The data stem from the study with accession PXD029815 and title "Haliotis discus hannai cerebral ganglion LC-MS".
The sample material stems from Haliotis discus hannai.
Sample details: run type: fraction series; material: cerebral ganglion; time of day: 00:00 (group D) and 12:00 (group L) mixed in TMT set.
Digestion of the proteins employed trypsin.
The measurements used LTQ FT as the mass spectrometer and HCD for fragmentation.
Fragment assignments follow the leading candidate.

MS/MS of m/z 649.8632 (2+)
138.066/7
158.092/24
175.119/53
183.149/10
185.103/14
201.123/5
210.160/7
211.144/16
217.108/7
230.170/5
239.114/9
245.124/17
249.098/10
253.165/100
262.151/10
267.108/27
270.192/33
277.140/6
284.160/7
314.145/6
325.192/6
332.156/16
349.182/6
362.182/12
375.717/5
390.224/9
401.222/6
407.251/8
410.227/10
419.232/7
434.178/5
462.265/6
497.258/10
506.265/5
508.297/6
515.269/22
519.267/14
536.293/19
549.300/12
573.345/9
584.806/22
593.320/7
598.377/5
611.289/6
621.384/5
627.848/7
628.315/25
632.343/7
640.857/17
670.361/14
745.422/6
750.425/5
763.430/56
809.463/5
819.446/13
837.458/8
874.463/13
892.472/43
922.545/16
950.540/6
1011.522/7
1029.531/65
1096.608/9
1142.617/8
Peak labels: 158.09 y1-NH3, 175.12 y1, 201.12 int SL, 239.11 int HE-CO, 245.12 y2-NH3, 249.10 int HE-H2O, 253.17 b2-NH3, 262.15 y2, 267.11 int HE, 270.19 b2, 325.19 b5(2+), 332.16 y3-NH3, 349.18 y3, 375.72 b6(2+), 390.22 b3-NH3, 407.25 b3, 410.23 b7-H2O(2+), 419.23 b7(2+), 462.27 y4, 506.27 y9-H2O(2+), 508.30 a4, 515.27 y9(2+), 519.27 b4-NH3, 536.29 b4, 549.30 y5, 584.81 y10-NH3(2+), 593.32 y10(2+), 640.86 precursor-H2O(2+), 745.42 y7-H2O, 750.43 b6, 763.43 y7, 809.46 a7, 819.45 b7-H2O, 837.46 b7, 874.46 y8-H2O, 892.47 y8, 922.55 a8, 950.54 b8, 1011.52 y9-H2O, 1029.53 y9
Sequences that fit:
#1 IRHELTSLSSR, probability 99%
Modifications: none
Precursor error: +1.2 ppm
Matched intensity: 77%
Protein match: Hemocyanin type 1 (A0A7R6RYX0)
Residues: 2103-2113
Order taken from the database: none